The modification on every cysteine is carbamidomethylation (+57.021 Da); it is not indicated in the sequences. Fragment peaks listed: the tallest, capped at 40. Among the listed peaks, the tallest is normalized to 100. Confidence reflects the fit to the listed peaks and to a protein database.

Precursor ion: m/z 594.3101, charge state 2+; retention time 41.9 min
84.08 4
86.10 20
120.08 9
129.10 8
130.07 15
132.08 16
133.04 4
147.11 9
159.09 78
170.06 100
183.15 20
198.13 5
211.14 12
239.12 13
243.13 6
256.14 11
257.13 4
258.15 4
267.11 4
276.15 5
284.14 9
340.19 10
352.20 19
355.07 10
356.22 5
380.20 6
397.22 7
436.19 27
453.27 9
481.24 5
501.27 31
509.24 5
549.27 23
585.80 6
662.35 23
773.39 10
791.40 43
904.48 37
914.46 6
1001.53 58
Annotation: 147.11 (y1 +K) | 276.15 (y2 +E) | 436.19 (y3 +C) | 549.27 (y4 +L) | 662.35 (y5 +L) | 791.40 (y6 +E) | 904.48 (y7 +L) | 1001.53 (y8 +P) | 501.27 (y8(2+)) | 284.14 (b2 +WP) | 397.22 (b3 +L) | 129.10 (y1-18) | 258.15 (y2-18) | 773.39 (y6-18) | 256.14 (a2) | 585.80 (precursor-17(2+)) | 183.15 (int. PL-28) | 211.14 (int. PL) | 243.13 (int. LE) | 340.19 (int. PLE) | 356.22 (int. LEL) | 453.27 (int. PLEL) | 84.08 (immonium K-17) | 86.10 (immonium L/I) | 133.04 (immonium C(cam)) | 159.09 (immonium W)
Suggested sequence: WPLELLCEK (0.50) or WPLELICEK (0.50)
Mass alone cannot separate the I and L versions.
Measured neutral mass: 1186.606 Da

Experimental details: Species: Homo sapiens. Sample details: run type: fraction series; strain: Hep3B; material: cells; health: hepatocellular carcinoma; method: Q Exactive, data-dependent LC-MS/MS; fraction: fraction 11. Ions fragmented via HCD.